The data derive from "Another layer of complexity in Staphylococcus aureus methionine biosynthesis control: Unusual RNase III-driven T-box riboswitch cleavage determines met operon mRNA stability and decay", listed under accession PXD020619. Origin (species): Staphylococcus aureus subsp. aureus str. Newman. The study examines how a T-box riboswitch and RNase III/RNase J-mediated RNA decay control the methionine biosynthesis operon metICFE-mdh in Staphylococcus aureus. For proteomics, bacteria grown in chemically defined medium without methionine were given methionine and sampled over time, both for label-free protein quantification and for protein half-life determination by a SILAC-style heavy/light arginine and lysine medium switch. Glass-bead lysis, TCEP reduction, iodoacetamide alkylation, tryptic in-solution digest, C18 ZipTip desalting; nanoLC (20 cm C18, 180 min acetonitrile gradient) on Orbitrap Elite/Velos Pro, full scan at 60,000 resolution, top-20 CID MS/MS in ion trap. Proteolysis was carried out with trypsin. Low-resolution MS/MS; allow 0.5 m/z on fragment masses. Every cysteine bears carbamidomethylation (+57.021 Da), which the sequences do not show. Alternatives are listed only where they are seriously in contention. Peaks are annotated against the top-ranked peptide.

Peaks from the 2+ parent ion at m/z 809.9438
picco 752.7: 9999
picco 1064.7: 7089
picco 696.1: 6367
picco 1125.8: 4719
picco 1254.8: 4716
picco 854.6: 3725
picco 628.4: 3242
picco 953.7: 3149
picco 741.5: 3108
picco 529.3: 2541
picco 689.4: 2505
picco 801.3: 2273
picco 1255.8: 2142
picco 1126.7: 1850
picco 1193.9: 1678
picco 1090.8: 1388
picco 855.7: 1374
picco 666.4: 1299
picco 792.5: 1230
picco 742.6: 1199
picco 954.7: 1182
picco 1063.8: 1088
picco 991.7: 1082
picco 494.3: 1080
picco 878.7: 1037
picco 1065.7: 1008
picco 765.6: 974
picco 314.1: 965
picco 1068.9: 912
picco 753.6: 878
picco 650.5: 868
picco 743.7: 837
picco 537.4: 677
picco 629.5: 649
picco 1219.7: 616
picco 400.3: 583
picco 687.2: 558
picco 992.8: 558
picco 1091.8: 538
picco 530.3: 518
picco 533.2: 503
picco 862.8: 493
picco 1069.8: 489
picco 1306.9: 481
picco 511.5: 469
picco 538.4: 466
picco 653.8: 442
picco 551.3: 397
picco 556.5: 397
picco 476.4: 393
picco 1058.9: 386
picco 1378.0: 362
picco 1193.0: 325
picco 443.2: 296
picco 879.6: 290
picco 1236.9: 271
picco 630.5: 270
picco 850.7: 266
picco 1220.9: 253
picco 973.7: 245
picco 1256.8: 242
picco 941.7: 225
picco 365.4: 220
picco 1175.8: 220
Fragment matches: 365.4 is b3 | 400.3 is y3 | 476.4 is b4-H2O | 494.3 is b4 | 511.5 is y4-H2O | 529.3 is y4 | 530.3 is y4 isotope | 551.3 is b5 | 628.4 is y5 | 629.5 is y5 isotope | 666.4 is b6 | 696.1 is y12++ | 741.5 is y6 | 742.6 is y6 isotope | 752.7 is y13++ | 765.6 is b7 | 801.3 is parent-H2O++ | 854.6 is y7 | 855.7 is y7 isotope | 878.7 is b8 | 879.6 is b8 isotope | 953.7 is y8 | 954.7 is y8 isotope | 973.7 is b9-H2O | 991.7 is b9 | 992.8 is b9 isotope | 1068.9 is y9 | 1069.8 is y9 isotope | 1090.8 is b10 | 1091.8 is b10 isotope | 1125.8 is y10 | 1126.7 is y10 isotope | 1219.7 is b11 | 1220.9 is b11 isotope | 1236.9 is y11-H2O | 1254.8 is y11 | 1255.8 is y11 isotope
Proposed peptides:
1. DLK[+8.0142]EGDVLLVENTR[+10.0083] (99%)
Formula: C56[13C]12H117N13[15N]6O25
From protein: Phosphoglycerate kinase (pgk, A6QF82)
Protein's organism: Staphylococcus aureus